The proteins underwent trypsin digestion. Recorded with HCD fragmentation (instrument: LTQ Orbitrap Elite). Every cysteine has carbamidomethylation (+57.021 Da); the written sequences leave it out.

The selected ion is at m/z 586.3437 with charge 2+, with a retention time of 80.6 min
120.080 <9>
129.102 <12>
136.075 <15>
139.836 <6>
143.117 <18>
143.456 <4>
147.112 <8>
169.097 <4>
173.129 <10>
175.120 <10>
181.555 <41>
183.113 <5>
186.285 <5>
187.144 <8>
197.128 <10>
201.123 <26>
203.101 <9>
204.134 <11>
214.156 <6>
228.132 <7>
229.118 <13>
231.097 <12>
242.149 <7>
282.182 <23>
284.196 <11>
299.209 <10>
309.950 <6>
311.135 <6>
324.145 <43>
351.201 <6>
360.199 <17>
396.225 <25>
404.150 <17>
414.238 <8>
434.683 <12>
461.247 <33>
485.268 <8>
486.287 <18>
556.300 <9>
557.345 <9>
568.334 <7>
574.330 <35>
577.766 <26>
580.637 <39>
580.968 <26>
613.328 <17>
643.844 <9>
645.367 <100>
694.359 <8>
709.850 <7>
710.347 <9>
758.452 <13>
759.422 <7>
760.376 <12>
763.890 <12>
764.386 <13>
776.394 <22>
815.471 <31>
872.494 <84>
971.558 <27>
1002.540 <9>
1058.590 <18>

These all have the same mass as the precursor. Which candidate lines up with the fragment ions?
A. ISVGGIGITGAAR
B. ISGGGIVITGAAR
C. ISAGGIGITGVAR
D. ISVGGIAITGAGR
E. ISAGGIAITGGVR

Select D (ISVGGIAITGAGR). Matched b and y ions stand at 10 for A, 6 for B, 6 for C, 13 for D and 5 for E.

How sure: 99%
Ion assignments:
y(7): 645.367
y(10): 872.494
y(6): 574.330
y(5): 461.247
y(9): 815.471
y(11): 971.558
b(2): 201.123
b(5)-H2O: 396.225
b(3)-H2O: 282.182
y(11)++: 486.287
y(12): 1058.590
y(4): 360.199
y(8): 758.452
a(2): 173.129
y(1): 175.120
b(5): 414.238
int. GGI: 228.132
int. GIA: 242.149
b(2)-H2O: 183.113